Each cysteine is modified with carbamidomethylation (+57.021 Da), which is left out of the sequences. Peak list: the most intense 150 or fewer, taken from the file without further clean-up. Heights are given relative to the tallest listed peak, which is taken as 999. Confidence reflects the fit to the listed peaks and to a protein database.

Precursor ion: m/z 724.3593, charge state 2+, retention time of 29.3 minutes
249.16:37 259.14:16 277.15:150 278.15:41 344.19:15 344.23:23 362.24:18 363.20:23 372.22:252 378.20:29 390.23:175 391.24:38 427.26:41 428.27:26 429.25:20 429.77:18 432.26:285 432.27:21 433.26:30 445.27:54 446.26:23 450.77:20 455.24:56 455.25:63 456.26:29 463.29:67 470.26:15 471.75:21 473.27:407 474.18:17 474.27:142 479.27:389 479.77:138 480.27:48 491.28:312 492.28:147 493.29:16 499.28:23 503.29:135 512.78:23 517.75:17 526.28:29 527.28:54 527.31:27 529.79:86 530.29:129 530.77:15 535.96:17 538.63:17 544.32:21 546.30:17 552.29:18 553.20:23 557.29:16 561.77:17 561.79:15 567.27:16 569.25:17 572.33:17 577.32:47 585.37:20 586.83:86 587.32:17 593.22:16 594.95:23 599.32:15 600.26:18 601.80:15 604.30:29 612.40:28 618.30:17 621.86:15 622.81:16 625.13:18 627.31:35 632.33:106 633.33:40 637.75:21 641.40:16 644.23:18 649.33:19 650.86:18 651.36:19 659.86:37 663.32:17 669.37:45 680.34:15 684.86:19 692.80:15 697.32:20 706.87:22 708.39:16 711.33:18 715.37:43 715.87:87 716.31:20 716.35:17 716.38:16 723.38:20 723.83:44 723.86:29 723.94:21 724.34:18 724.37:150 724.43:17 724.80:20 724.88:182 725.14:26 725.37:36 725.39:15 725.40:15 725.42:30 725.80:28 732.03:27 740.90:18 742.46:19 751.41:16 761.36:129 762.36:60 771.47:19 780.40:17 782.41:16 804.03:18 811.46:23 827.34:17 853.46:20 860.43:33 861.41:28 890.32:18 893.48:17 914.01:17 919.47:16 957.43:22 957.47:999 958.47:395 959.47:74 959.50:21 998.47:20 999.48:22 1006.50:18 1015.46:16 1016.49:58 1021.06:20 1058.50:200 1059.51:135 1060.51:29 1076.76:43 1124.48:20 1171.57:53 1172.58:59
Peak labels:
- 249.16: a2+
- 277.15: b2+
- 372.22: b3-H2O+
- 390.23: b3+
- 391.24: b3+ isotope
- 432.26: y4+
- 463.29: a4+
- 473.27: b4-H2O+
- 474.18: b4-H2O+ isotope
- 479.27: y9++
- 491.28: b4+
- 503.29: y5+
- 529.79: y10++
- 632.33: y6+
- 633.33: y6+ isotope
- 669.37: b6-H2O+
- 761.36: y7+
- 762.36: y7+ isotope
- 860.43: y8+
- 957.47: y9+
- 958.47: y9+ isotope
- 998.47: b9-H2O+
- 1016.49: b9+
- 1058.50: y10+
- 1059.51: y10+ isotope
- 1171.57: y11+
Proposed sequence: EFLTPVEEAPKGM, 99%
PTMs: none
Error: -1.7 ppm
Share of listed intensity explained: 55%
Backbone bonds with an ion: 8 of 12
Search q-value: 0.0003
Observed mass: 1446.704 Da
Peptide ends: one end was not made by the enzyme
Order not fixed by the main ion series: E1-F2, P10-M13

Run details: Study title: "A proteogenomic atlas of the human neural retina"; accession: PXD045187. The sample originates from Homo sapiens. Retina homogenised, reduced/alkylated, in-solution digestion with trypsin, chymotrypsin or LysC+AspN; Evosep One C18 (30 samples/day), timsTOF Pro 2, positive mode dda-PASEF. The peptides come from proteins digested with chymotrypsin. What were the spectra measured on? timsTOF Pro 2. MS2 resolution: low (0.5 m/z tolerance).